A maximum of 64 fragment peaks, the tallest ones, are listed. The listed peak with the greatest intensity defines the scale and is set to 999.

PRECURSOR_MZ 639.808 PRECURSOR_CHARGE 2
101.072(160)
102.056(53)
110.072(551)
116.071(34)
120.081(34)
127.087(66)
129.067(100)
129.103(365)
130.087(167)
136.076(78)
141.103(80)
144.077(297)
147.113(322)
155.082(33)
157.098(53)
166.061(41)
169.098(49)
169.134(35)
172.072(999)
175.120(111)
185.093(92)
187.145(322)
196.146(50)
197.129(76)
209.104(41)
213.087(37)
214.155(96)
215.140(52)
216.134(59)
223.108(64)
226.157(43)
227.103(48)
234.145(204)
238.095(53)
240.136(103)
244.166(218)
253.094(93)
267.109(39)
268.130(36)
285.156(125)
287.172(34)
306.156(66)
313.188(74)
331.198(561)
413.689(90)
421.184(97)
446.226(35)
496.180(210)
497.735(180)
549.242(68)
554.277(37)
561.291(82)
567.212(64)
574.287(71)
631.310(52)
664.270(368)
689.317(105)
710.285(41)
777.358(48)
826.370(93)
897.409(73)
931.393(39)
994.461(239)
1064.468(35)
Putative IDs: {"[Carbamyl]-QLPAHDQDPSK": "very high"}
Modifications: carbamylation on the N-terminus | Calculated mass: 1277.6000 Da | Intensity explained: 74% | Cleavages seen: 10 of 10 | Protein's organism: Homo sapiens | Neutral mass: 1277.601 Da
Interpreted peaks:
101.072(160) (imm. Q)
102.056(53) (?)
110.072(551) (imm. H)
116.071(34) (?)
120.081(34) (?)
127.087(66) (?)
129.067(100) (?)
129.103(365) (y1-H2O)
130.087(167) (y1-NH3)
136.076(78) (?)
141.103(80) (internal PA-CO)
144.077(297) (a1)
147.113(322) (y1)
155.082(33) (?)
157.098(53) (internal PS-CO)
166.061(41) (?)
169.098(49) (internal PA)
169.134(35) (?)
172.072(999) (b1)
175.120(111) (?)
185.093(92) (internal PS)
187.145(322) (?)
196.146(50) (?)
197.129(76) (?)
209.104(41) (internal AH)
213.087(37) (internal DP)
214.155(96) (?)
215.140(52) (?)
216.134(59) (y2-H2O)
223.108(64) (?)
226.157(43) (?)
227.103(48) (?)
234.145(204) (y2)
238.095(53) (?)
240.136(103) (?)
244.166(218) (?)
253.094(93) (internal HD)
267.109(39) (?)
268.130(36) (b2-NH3)
285.156(125) (b2)
287.172(34) (?)
306.156(66) (internal PAH)
313.188(74) (y3-H2O)
331.198(561) (y3)
413.689(90) (y7²⁺)
421.184(97) (internal PAHD)
446.226(35) (y4)
496.180(210) (internal HDQD)
497.735(180) (y9²⁺)
549.242(68) (internal PAHDQ)
554.277(37) (y10²⁺)
561.291(82) (?)
567.212(64) (?)
574.287(71) (y5)
631.310(52) (?)
664.270(368) (internal PAHDQD)
689.317(105) (y6)
710.285(41) (?)
777.358(48) (?)
826.370(93) (y7)
897.409(73) (y8)
931.393(39) (b8-NH3)
994.461(239) (y9)
1064.468(35) (?)

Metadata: The sample material stems from Homo sapiens. Recorded for this sample: method: shotgun proteomics, Q Exactive. The sample was digested using trypsin. Fragmentation by HCD.